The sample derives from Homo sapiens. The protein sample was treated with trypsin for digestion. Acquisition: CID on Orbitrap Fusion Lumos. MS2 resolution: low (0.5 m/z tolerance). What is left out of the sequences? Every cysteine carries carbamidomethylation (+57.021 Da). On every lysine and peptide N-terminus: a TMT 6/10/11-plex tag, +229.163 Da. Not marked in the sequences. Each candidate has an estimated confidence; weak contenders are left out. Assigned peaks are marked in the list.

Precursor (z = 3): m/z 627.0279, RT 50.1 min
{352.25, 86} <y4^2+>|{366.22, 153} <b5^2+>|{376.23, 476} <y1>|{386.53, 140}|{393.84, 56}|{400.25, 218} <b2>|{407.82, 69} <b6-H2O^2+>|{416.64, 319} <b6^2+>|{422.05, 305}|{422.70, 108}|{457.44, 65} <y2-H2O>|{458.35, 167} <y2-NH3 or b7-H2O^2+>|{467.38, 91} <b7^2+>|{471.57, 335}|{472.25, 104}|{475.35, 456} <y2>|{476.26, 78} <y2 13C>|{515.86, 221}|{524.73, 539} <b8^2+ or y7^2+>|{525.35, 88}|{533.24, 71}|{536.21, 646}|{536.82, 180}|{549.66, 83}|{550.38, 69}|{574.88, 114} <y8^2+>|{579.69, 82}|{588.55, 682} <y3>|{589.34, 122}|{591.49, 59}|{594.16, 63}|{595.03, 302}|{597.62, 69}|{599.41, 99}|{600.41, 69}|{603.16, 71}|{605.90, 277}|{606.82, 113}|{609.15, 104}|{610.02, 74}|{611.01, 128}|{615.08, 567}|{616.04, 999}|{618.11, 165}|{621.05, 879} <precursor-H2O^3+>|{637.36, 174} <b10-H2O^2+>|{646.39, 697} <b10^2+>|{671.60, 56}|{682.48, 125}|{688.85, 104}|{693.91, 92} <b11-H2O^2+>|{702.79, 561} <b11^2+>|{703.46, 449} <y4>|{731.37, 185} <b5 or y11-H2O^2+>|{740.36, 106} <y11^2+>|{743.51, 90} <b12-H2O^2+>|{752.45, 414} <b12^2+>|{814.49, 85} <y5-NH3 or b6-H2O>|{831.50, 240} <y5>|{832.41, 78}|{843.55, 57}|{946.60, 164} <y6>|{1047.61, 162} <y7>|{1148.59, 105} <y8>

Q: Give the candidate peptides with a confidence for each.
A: GLPPHTTDQDLVK
Posterior probability: 99%

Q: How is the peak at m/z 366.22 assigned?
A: That peak, m/z 366.22, is b5^2+: the first 5 residues (GLPPH), charge 2+.

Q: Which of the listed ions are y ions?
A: y1, y2, y3, y4, y5, y6, y7, y8 and y11.

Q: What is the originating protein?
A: RNA-binding motif, single-stranded-interacting protein 1 (RBMS1, P29558), residues 68 to 80.

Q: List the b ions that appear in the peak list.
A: b2, b5, b6, b7, b10, b11 and b12.